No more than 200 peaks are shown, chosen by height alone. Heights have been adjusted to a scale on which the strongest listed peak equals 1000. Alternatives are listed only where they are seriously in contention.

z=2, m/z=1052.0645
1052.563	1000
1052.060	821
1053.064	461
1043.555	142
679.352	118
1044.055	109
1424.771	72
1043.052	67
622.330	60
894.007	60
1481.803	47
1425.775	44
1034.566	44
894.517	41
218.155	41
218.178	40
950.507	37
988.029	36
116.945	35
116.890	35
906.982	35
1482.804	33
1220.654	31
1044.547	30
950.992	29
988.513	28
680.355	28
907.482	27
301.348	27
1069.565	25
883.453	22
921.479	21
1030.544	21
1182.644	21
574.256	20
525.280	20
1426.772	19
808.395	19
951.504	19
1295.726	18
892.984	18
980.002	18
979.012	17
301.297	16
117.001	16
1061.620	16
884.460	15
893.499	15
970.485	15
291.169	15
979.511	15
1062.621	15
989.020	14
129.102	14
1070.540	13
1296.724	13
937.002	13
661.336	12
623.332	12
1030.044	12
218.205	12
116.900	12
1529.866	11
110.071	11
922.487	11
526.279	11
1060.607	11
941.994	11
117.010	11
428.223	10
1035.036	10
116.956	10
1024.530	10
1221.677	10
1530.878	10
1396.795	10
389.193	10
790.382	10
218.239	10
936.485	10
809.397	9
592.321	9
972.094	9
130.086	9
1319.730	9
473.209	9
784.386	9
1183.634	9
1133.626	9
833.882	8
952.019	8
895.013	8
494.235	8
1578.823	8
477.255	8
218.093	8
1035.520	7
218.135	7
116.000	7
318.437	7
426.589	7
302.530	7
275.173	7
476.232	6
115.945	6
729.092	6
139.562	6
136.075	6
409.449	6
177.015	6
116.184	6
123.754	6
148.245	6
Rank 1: NSDRTPLVSVLLEGPPHSGK (confident)
Modified residues: none | Explained intensity: 83% | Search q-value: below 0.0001 | From protein: Vesicle-fusing ATPase (Nsf, P46460) | Location: 530-549 | Taxon: Mus musculus | Stretches of unproven order: N1-D3, P6-L7
Labelled peaks: 110.071: H immonium | 129.102: y1-H2O | 130.086: y1-NH3 | 291.169: y3 | 389.193: int GPPH | 428.223: y4 | 473.209: b4 | 525.280: y5 | 526.279: y5 isotope | 574.256: b5 | 622.330: y6 | 623.332: y6 isotope | 661.336: y7-H2O | 679.352: y7 | 680.355: y7 isotope | 784.386: b7 | 790.382: y8-H2O | 808.395: y8 | 809.397: y8 isotope | 883.453: b8 | 884.460: b8 isotope | 894.007: y17²⁺ | 894.517: y17²⁺ isotope | 895.013: y17²⁺ 2nd isotope | 906.982: b17²⁺ | 907.482: b17²⁺ isotope | 921.479: y9 | 922.487: y9 isotope | 941.994: b18-NH3²⁺ | 950.507: b18²⁺ | 970.485: b9 | 979.012: b19²⁺ | 979.511: b19²⁺ isotope | 1034.566: y10 | 1043.052: precursor-H2O²⁺ | 1043.555: precursor-NH3²⁺ | 1044.055: precursor-NH3²⁺ isotope | 1052.060: precursor²⁺ | 1052.563: precursor²⁺ isotope | 1053.064: precursor²⁺ 2nd isotope | 1069.565: b10 | 1133.626: y11 | 1182.644: b11 | 1220.654: y12 | 1295.726: b12 | 1296.724: b12 isotope | 1319.730: y13 | 1424.771: b13 | 1425.775: b13 isotope | 1426.772: b13 2nd isotope | 1481.803: b14 | 1482.804: b14 isotope | 1529.866: y15 | 1530.878: y15 isotope | 1578.823: b15

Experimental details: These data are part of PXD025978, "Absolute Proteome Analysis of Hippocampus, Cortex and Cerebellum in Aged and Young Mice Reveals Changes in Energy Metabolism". Sample organism: Mus musculus. The sample: strain: C57BL/10J; extract: SDS lysate, MED FASP LysC and trypsin digest. enzyme=trypsin. Which instrument and fragmentation? Q Exactive HF and HCD.